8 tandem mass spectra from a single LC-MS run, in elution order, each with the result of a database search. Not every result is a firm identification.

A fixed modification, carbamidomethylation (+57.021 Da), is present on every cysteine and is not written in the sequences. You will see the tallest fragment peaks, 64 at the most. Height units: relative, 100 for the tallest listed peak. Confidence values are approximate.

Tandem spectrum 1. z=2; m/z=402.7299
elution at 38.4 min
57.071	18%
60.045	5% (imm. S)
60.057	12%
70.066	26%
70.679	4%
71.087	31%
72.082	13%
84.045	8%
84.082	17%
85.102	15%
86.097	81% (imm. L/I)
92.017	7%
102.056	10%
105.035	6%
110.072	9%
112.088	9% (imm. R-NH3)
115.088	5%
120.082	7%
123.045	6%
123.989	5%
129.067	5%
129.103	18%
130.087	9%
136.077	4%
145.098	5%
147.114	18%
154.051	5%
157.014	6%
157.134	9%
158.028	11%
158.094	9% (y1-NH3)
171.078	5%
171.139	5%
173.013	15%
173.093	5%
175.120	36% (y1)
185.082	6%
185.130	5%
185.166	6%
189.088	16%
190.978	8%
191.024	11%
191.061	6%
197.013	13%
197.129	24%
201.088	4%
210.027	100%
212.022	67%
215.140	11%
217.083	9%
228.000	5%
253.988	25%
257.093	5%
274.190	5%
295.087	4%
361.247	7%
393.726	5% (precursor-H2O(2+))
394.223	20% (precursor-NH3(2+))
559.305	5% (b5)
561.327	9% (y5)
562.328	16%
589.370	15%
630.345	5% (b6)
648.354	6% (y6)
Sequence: RSMAIAR (confidence 70%)
Observed mass: 803.445 Da

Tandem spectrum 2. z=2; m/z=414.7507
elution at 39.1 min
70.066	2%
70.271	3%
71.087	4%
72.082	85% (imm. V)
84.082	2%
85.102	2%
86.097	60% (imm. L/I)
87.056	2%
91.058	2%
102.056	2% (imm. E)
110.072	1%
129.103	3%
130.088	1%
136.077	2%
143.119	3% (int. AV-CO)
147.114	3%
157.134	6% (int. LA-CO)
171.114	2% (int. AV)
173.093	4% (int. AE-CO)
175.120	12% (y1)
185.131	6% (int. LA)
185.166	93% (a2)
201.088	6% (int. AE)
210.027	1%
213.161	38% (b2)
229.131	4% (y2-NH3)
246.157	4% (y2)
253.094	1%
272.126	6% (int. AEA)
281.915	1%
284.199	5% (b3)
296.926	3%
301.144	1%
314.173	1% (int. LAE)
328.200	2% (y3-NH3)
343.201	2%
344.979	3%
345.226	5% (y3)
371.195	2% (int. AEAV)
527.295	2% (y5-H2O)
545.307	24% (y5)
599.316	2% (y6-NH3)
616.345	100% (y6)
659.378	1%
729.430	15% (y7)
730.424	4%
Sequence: VLAEAVAR (confidence 90%)
Mods: none
Formula: C36H65N11O11
Calculated mass: 827.4865 Da
Precursor mass error: +0.4 ppm
Intensity explained: 91%
Observed mass: 827.487 Da

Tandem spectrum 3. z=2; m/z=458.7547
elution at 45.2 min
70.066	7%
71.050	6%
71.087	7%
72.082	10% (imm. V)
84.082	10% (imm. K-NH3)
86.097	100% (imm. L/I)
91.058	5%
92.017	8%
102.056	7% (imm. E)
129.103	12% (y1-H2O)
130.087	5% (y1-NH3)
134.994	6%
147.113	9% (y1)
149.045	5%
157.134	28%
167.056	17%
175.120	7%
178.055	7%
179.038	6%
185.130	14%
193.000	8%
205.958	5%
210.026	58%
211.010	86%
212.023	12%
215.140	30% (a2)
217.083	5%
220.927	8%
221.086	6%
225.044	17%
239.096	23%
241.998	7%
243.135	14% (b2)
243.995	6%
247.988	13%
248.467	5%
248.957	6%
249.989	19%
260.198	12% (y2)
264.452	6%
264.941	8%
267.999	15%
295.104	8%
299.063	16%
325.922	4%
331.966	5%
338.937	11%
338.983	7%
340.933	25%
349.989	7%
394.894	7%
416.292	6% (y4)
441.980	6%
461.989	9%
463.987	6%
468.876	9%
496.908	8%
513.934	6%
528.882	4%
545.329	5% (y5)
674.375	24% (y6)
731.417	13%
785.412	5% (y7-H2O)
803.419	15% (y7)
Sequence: LEEEGVIK (confidence 95%)
Mods: none
Formula: C40H69N9O15
Calculated mass: 915.4913 Da
Precursor mass error: +3.9 ppm
Intensity explained: 31%
Observed mass: 915.495 Da

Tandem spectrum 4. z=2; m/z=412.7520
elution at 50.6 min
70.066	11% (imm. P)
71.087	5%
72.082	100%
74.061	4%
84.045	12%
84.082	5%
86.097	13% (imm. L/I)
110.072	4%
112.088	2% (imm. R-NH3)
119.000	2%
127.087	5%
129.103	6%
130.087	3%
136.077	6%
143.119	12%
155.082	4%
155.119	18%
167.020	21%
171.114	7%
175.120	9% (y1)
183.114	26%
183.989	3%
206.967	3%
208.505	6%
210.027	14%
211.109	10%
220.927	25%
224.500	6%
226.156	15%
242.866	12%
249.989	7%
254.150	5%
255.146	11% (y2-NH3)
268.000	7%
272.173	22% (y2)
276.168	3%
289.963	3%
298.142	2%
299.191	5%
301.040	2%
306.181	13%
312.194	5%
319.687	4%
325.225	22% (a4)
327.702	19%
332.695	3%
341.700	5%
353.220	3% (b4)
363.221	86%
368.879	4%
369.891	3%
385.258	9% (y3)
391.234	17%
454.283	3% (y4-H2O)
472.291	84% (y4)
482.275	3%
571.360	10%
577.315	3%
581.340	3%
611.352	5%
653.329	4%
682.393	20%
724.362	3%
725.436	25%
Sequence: ALPASLPR (confidence 50%)
Observed mass: 823.489 Da

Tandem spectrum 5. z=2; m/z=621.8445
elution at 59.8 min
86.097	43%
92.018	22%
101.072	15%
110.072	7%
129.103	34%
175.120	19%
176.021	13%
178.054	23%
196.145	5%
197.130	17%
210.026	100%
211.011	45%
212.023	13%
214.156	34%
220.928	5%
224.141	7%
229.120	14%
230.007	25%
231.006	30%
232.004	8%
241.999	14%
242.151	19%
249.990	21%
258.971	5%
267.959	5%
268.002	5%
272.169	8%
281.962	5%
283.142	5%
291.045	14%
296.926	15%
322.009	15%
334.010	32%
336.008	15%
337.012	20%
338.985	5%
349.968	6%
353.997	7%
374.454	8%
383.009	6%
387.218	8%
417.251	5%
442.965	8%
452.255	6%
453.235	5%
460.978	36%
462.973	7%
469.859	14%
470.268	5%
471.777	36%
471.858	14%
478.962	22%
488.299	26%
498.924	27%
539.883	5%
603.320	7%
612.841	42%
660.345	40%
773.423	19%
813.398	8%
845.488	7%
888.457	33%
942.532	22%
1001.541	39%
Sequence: none found
Observed mass: 1241.674 Da

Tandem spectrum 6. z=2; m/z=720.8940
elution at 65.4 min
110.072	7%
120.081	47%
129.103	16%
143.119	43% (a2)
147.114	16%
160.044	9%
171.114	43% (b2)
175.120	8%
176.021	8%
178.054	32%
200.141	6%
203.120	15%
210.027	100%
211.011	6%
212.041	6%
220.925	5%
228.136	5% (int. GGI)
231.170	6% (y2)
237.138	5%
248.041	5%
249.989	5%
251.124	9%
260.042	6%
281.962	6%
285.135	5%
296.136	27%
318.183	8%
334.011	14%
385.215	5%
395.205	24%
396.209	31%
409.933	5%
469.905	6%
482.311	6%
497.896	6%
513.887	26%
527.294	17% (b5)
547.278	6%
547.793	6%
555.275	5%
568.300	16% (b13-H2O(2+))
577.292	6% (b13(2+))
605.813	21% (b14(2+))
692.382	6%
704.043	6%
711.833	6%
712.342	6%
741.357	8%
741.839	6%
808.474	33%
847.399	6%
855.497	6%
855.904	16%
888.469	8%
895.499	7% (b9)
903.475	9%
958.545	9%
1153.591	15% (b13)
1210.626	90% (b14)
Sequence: VAAERPAVTGGSGGIV (confidence 55%)
Observed mass: 1439.773 Da

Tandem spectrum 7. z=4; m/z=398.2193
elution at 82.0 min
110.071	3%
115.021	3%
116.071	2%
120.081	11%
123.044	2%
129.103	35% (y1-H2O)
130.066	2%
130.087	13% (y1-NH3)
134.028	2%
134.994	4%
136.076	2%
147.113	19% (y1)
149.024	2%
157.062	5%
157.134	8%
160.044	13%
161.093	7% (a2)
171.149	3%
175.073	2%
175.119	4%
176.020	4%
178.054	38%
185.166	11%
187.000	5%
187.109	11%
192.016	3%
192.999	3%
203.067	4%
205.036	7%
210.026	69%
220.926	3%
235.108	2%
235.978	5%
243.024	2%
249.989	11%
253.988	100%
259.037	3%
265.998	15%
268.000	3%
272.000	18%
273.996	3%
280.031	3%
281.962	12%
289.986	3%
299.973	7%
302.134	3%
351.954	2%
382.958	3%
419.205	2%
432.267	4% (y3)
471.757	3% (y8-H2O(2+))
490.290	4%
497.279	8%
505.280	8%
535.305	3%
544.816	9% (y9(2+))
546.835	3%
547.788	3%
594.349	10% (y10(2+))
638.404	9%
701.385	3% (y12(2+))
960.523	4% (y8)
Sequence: TSDVVKEGDKVWVK (confidence 85%)
Mods: none
Formula: C71H116N18O23
Calculated mass: 1588.8461 Da
Precursor mass error: +1.3 ppm
Intensity explained: 19%
Observed mass: 1588.848 Da

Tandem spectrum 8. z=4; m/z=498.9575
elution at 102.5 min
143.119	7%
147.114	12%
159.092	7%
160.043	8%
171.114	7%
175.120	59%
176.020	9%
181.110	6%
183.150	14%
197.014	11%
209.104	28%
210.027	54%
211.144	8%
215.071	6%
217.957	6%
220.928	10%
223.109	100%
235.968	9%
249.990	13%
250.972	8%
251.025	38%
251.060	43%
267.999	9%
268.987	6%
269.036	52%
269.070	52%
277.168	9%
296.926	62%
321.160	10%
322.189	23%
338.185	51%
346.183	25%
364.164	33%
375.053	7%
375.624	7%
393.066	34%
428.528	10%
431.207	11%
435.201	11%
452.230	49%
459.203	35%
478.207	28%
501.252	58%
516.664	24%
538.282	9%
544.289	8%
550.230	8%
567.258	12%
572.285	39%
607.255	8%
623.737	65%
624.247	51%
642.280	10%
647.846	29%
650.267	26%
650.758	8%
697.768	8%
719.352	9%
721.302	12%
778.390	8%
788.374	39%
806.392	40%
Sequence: unidentified
Observed mass: 1991.801 Da

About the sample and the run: Proteolysis: trypsin. Acquisition was done on Q Exactive.